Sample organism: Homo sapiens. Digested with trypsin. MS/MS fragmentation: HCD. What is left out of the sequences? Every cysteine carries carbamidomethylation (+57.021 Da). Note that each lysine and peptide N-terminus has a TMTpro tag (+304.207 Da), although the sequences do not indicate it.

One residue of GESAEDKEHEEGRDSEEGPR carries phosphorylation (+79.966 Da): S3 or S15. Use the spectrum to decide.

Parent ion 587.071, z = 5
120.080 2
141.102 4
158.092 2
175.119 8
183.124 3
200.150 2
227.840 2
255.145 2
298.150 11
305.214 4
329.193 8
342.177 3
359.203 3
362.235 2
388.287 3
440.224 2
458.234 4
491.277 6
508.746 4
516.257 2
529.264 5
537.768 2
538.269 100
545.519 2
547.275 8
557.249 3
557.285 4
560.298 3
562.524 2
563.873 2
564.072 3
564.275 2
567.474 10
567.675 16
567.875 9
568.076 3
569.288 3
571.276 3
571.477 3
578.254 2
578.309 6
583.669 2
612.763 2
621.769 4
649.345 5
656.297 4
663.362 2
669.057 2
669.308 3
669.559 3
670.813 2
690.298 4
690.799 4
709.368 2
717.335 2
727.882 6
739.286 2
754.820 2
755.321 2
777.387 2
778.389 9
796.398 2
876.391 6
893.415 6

The peptide is GESAEDKEHEEGRDS[Phospho]EEGPR; the site is S15. When tested against b3 at 578.309, b5 at 778.389 and b6 at 893.415, the placement at S15 holds and the placement at S3 does not.

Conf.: almost certain, 99%
Annotated peaks:
175.119,y1
329.193,y3
458.234,y4
739.286,y12++
362.235,b1
491.277,b2
578.309,b3
649.345,b4
778.389,b5
893.415,b6
663.362,b7++
727.882,b8++
158.092,y1-NH3
255.145,y2-NH3
440.224,y4-H2O
656.297,y6-H3PO4
557.249,y10-H3PO4++
621.769,y11-H3PO4++
690.298,y12-H3PO4++
754.820,y13-H3PO4++
560.298,b3-H2O
567.474,p-H3PO4^5
583.669,p-NH3^5
305.214,tag ion
567.675,p-H3PO4^5 iso1
567.875,p-H3PO4^5 iso2
568.076,p-H3PO4^5 iso3
690.799,y12-H3PO4++ iso1
755.321,y13-H3PO4++ iso1